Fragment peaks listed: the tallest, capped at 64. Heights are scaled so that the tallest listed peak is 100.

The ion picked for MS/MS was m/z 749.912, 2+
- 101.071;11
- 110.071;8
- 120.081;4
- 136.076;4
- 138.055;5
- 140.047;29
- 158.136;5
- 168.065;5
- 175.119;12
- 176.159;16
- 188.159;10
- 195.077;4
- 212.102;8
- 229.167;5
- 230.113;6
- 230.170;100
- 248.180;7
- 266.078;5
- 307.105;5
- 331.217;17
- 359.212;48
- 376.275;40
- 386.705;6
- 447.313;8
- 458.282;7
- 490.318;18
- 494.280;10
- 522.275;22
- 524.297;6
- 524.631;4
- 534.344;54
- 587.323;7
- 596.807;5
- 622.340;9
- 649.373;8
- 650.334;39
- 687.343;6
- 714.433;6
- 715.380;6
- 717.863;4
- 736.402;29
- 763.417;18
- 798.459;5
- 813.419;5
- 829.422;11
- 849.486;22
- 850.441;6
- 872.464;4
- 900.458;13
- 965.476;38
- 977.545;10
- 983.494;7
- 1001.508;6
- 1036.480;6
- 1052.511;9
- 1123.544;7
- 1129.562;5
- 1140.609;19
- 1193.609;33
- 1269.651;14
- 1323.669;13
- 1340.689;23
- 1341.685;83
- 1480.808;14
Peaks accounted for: 376.275 (y1 +K[TMT6plex]), 447.313 (y2 +A), 534.344 (y3 +S), 649.373 (y4 +D), 736.402 (y5 +S), 849.486 (y6 +L), 977.545 (y7 +Q), 1140.609 (y8 +Y), 359.212 (b1 +[TMT6plex]-E), 522.275 (b2 +Y), 650.334 (b3 +Q), 763.417 (b4 +L), 850.441 (b5 +S), 965.476 (b6 +D), 1052.511 (b7 +S), 1123.544 (b8 +A), 331.217 (a1), 494.280 (a2), 622.340 (a3), 101.071 (immonium Q), 136.076 (immonium Y), 230.170 (intact tag)
Best match: [TMT6plex]-EYQLSDSAK[TMT6plex]
How sure: 0.99
Chemical formula: C60[13C]8H109N13[15N]2O22 | Bond coverage: 8 of 8 | Source protein: Guanine nucleotide-binding protein subunit alpha (NEMVEDRAFT_v1g242737, A7S470) | Position in protein: 144-152 | Species: Nematostella vectensis | Precursor neutral mass: 1497.809 Da | Residues whose order the peaks leave open: none

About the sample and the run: Origin (species): Nematostella vectensis. Recorded for this sample: material: decellularized mesoglea (extracellular matrix). The enzyme used for digestion was trypsin. Spectra from Q Exactive.